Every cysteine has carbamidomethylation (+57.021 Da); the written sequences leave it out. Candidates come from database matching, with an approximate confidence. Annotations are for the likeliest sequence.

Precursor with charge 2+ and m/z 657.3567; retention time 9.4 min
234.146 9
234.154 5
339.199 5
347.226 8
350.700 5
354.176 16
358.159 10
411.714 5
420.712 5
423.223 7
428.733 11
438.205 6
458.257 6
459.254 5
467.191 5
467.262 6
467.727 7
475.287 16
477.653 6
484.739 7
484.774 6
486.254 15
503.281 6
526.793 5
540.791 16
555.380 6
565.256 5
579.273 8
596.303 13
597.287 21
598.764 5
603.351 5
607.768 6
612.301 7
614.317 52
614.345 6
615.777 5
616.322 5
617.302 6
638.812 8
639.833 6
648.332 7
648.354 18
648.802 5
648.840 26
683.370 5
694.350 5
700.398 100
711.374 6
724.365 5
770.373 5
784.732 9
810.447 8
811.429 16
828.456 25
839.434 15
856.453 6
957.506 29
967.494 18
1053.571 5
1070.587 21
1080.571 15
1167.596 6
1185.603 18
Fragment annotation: 234.15 y2 +SK; 347.23 y3 +I; 475.29 y4 +Q; 603.35 y5 +Q; 700.40 y6 +P; 350.70 y6++; 828.46 y7 +Q; 957.51 y8 +E; 1070.59 y9 +I; 1185.60 y10 +D; 486.25 b4; 614.32 b5 +Q; 711.37 b6 +P; 839.43 b7 +Q; 967.49 b8 +Q; 1080.57 b9 +I; 540.79 b9++; 1167.60 b10 +S; 458.26 y4-NH3; 683.37 y6-NH3; 810.45 y7-H2O; 811.43 y7-NH3; 1053.57 y9-NH3; 526.79 y9-H2O++; 339.20 b3-H2O; 596.30 b5-H2O; 597.29 b5-NH3; 694.35 b6-NH3; 648.35 precursor-H2O++; 648.84 precursor-NH3++; 354.18 internal QPQ; 467.26 internal PQQI
Rank 1: KDIEQPQQISK
Conf.: secure
Modifications: none
Monoisotopic mass: 1312.6987 Da
Explained intensity: 72%
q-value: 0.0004
From protein: Small ribosomal subunit protein uS10 (DAPK24_038660, A0AAV5R9M2)
Organism: Pichia kluyveri

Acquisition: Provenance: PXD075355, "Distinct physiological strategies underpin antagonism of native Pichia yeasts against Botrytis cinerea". The study's record names Pichia kudriavzevii and Pichia kluyveri. Sample details: material: cells from culture; treatment: mono-culture. Protein cleavage by trypsin. Instrument = timsTOF Pro.